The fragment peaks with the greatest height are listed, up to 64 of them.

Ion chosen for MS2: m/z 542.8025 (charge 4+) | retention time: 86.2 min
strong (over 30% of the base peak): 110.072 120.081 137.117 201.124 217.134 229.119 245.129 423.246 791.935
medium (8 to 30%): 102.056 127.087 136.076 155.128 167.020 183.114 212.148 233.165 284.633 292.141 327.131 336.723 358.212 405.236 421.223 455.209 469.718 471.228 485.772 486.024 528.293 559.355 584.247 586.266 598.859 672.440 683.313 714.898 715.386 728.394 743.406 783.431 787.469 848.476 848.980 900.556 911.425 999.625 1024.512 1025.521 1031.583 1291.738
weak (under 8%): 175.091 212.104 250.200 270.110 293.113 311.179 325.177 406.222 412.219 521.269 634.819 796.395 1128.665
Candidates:
1. VEPFLPGHYEVLDLK[+8.0142]PNGK[+8.0142], 99%
Modifications: a heavy SILAC label on K15 and a heavy SILAC label on K19
Precursor error: +7.4 ppm
Intensity explained: 79%
Source protein: Asparagine synthetase [glutamine-hydrolyzing] (ASNS, P08243)
Residues: 177-195
Residues whose order the peaks leave open: V1-E2, P3-F4, P16-N17
Marked peaks: 201.124: a2; 245.129: int. PF; 217.134: int. PF-CO; 423.246: y4; 137.117: y1-H2O; 229.119: b2; 791.935: y14++; 120.081: Imm-F; 110.072: Imm-H; 528.293: y14+++; 102.056: Imm-E; 336.723: y6++; 136.076: Imm-Y; 358.212: int. PFL; 787.469: y7; 900.556: y8; 584.247: int. PGHYE; 559.355: y5; 292.141: int. PGH; 848.980: y15++ 13C; 683.313: int. PGHYEV; 714.898: y12++; 672.440: y6; 486.024: y17++++ 13C; 848.476: y15++; 455.209: int. PGHY; 155.128: y1; 405.236: y4-H2O; 743.406: y13++; 1291.738: y11; 783.431: y14-NH3++; 485.772: y17++++; 212.148: y2; 999.625: y9; 1128.665: y10; 406.222: y4-NH3; 634.819: b11++; 250.200: int. LK[+8.0142]; 293.113: int. YE; 212.104: int. PN

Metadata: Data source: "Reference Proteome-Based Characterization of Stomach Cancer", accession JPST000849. Source species: Homo sapiens. Experimental condition: strain: SNU-16; material: cells; health: stomach cancer; fraction: fraction 6. The protein sample was treated with trypsin for digestion. Setup: Q Exactive, HCD.